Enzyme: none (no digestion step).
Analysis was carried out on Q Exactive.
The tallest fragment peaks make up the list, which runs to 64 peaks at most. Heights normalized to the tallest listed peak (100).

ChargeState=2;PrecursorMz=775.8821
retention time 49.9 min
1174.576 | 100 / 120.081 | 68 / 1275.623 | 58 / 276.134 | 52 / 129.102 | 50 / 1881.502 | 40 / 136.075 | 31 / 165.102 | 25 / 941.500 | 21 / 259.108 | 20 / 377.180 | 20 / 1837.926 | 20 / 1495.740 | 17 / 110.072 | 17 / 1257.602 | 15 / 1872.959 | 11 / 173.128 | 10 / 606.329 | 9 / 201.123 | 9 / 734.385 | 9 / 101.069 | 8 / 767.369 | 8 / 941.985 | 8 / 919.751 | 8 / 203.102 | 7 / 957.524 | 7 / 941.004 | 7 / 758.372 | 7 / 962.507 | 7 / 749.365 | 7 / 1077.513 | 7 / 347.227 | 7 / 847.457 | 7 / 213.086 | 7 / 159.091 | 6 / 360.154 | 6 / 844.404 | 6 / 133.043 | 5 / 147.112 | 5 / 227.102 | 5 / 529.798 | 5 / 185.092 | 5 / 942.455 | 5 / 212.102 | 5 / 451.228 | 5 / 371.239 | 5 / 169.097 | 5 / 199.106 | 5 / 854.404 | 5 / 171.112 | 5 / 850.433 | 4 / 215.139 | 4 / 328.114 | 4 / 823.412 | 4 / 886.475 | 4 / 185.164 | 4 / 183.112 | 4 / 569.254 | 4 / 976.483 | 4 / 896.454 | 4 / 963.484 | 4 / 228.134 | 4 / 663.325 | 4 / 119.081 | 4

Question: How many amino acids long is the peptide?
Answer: Residues: 13.

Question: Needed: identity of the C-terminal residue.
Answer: Lysine, symbol K.

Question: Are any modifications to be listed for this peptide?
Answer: Reportable modification: yes; carbamidomethylation on C9.

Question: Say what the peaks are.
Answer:
mz,ion
147.112,y1 +K
347.227,y3 +SI
606.329,y5 +C[Carbamidomethyl]V
734.385,y6 +Q
1077.513,y9 +DDL
1174.576,y10 +P
1275.623,y11 +T
276.134,b2 +FQ
377.180,b3 +T
129.102,y1-H2O
1257.602,y11-H2O
259.108,b2-NH3
360.154,b3-NH3
767.369,p-NH3 2+
171.112,internal-TP-CO
173.128,internal-SI-CO
183.112,internal-SI-H2O
185.092,internal-PD-CO
199.106,internal-TP
201.123,internal-SI
213.086,internal-PD
328.114,internal-PDD
569.254,internal-PDDLQ
101.069,Q immonium
120.081,F immonium
133.043,C(cam) immonium

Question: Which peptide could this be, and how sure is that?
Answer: {"FQTPDDLQC[Carbamidomethyl]VSIK": "almost certain"}

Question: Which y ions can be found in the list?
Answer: y1, y3, y5, y6, y9, y10 and y11.